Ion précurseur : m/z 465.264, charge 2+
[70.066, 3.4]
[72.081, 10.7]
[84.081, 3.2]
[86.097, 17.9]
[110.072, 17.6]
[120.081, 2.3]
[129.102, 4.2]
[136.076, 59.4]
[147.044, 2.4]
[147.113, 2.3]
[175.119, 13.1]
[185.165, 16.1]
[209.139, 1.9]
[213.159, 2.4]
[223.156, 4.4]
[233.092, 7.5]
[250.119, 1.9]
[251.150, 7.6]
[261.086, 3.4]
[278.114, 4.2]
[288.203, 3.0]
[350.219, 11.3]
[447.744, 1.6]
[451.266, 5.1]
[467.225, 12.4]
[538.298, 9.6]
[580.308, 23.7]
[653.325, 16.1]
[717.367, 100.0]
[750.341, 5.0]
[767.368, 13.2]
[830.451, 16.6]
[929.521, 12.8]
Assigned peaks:
| m/z | ion |
|---|---|
| 175.119 | y1 +R |
| 467.225 | y3 +YE |
| 580.308 | y4 +L |
| 717.367 | y5 +H |
| 830.451 | y6 +L |
| 213.159 | b2 +VL |
| 350.219 | b3 +H |
| 185.165 | a2 |
| 929.521 | prec |
| 223.156 | int(LH-CO) |
| 251.150 | int(LH) |
| 72.081 | imm V |
| 86.097 | imm L/I |
| 110.072 | imm H |
| 136.076 | imm Y |
Sequences that fit:
- VLHLYER	high
Modifications: none | Elemental formula: C43H68N12O11 | Calculated mass: 928.5131 Da | Observed mass: 928.513 Da | Specificity: one end was not made by the enzyme | Order not shown by the fragments: Y5-E6

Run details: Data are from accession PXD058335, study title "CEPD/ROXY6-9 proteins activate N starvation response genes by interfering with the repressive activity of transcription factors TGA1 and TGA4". Organism: Arabidopsis thaliana. The sample was digested using trypsin. Spectrometer: Q Exactive HF. Fragments with a clear isotope pattern were recalculated as singly charged ions.